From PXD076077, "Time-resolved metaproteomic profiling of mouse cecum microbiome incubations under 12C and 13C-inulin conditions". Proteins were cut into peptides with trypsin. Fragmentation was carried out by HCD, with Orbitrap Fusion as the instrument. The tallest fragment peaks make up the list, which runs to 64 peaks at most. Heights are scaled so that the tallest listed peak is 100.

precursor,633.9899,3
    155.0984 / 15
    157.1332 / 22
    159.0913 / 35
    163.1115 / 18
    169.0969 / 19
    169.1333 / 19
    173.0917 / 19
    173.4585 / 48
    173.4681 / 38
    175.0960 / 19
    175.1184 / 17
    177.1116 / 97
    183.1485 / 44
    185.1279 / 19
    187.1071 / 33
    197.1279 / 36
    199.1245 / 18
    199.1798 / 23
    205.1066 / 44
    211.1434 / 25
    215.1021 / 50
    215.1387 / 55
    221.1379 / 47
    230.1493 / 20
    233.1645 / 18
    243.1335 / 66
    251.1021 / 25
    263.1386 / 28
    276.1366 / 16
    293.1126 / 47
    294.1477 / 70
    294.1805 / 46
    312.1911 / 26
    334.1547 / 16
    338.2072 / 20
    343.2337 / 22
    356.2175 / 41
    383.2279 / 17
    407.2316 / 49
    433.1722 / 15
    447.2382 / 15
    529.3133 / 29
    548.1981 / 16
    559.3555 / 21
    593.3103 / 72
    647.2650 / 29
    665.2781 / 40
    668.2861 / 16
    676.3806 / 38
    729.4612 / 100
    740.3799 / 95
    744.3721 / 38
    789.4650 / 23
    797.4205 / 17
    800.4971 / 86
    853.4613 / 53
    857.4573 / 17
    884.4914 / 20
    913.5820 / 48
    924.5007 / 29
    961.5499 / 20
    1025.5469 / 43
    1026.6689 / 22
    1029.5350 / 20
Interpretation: VDYESAPITALFWIM(+15.99)K
Chance of being right: 99%
PTMs: oxidation on M15
Chemical formula: C90H134N18O25S
Matched intensity: 39%
Precursor neutral mass: 1898.948 Da
Order taken from the database: V1-D2, Y3-A6, P7-I8, M15-K16
Peaks accounted for:
y5: 740.3799
y4: 593.3103
y2: 294.1477
y6: 853.4613
b2: 215.1021
y3: 407.2316
PIT-H2O internal: 294.1805
y8: 1025.5469
b6: 665.2781
y5-CH4SO: 676.3806
Imm-W: 159.0913
a2: 187.1071
b6-H2O: 647.2650
y4-CH4SO: 529.3133
y7: 924.5007
PIT internal: 312.1911
y6-CH4SO: 789.4650
y3-CH4SO: 343.2337
y2-CH4SO: 230.1493
y8-CH4SO: 961.5499
APIT internal: 383.2279
y2-H2O: 276.1366
LFW internal: 447.2382